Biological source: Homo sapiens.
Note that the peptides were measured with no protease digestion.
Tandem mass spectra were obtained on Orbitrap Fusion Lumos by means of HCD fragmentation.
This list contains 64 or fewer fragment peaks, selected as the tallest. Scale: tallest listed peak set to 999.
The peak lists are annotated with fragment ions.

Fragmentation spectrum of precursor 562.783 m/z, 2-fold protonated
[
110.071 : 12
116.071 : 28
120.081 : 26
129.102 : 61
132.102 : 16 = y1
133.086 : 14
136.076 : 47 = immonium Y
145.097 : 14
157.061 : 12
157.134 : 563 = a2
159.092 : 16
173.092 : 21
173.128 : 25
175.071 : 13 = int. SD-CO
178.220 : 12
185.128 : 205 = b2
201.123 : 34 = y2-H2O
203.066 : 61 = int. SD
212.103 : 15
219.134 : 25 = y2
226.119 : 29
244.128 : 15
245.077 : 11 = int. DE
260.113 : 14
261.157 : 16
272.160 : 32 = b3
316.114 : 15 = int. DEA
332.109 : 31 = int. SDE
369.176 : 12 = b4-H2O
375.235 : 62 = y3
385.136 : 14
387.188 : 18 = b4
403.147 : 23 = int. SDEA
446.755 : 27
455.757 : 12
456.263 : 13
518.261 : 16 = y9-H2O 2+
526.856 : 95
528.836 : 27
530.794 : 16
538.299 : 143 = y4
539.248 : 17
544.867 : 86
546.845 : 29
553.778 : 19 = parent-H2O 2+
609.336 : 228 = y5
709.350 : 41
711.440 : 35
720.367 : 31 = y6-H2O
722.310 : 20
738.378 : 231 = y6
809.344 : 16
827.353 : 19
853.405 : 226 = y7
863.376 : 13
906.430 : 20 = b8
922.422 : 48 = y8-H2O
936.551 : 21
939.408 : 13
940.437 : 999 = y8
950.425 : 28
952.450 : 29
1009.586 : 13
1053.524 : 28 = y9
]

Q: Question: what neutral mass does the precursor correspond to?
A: The value is 1123.551 Da, the product of (m/z − 1.00728) and 2.

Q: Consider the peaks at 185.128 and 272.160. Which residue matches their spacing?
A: The gap equals 87.032 and corresponds to serine (S), which has a residue mass of 87.032.

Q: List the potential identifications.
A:
1) ALSDEAYRSL: 99%

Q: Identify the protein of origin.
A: Unconventional myosin-Ib (MYO1B, O43795), residues 86 to 95.